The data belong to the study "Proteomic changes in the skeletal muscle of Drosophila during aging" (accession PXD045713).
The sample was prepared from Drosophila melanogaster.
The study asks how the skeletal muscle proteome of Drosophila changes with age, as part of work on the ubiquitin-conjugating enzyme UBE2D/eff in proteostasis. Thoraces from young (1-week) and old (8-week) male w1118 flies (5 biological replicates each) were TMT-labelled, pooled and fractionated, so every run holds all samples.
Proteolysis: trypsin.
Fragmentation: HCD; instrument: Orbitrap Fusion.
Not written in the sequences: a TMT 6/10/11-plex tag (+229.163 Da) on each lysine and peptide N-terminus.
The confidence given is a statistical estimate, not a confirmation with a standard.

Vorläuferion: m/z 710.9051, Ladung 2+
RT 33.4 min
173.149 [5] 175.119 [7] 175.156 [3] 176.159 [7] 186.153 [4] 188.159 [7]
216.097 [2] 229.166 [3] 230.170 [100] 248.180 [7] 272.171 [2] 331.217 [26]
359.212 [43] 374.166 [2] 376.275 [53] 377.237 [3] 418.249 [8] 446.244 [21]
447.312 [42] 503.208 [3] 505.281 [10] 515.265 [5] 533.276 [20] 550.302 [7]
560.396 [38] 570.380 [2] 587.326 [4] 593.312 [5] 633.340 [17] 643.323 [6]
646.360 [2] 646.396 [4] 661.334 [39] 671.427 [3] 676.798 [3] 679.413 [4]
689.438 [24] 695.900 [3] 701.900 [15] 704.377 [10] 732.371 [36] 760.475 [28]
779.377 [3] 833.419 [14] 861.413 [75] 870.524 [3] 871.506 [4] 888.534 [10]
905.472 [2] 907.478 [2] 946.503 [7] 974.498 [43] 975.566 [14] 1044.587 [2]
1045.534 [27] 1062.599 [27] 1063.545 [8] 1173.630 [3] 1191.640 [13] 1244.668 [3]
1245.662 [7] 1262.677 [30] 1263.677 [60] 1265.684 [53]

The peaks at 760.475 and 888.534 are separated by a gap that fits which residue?
The residue matching the gap of 128.059 is glutamine (Q), residue mass 128.059.

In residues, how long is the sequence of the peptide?
9 residues long.

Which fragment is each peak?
[(376.275, "y1"), (447.312, "y2"), (560.396, "y3"), (689.438, "y4"), (760.475, "y5"), (888.534, "y6"), (975.566, "y7"), (1062.599, "y8"), (359.212, "b1"), (446.244, "b2"), (533.276, "b3"), (661.334, "b4"), (732.371, "b5"), (861.413, "b6"), (974.498, "b7"), (1045.534, "b8"), (671.427, "y4-H2O"), (870.524, "y6-H2O"), (871.506, "y6-NH3"), (1044.587, "y8-H2O"), (515.265, "b3-H2O"), (643.323, "b4-H2O"), (331.217, "a1"), (418.249, "a2"), (505.281, "a3"), (633.340, "a4"), (704.377, "a5"), (833.419, "a6"), (946.503, "a7"), (701.900, "precursor-H2O++"), (216.097, "internal-SQ"), (374.166, "internal-SSQA"), (230.170, "whole tag")]

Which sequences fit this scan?
ESSQAELAK
Estimated probability: 0.99
Next best: none in contention

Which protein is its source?
Nuclear pore complex protein Nup153 (Nup153, Q9VXE6), residues 9 to 17.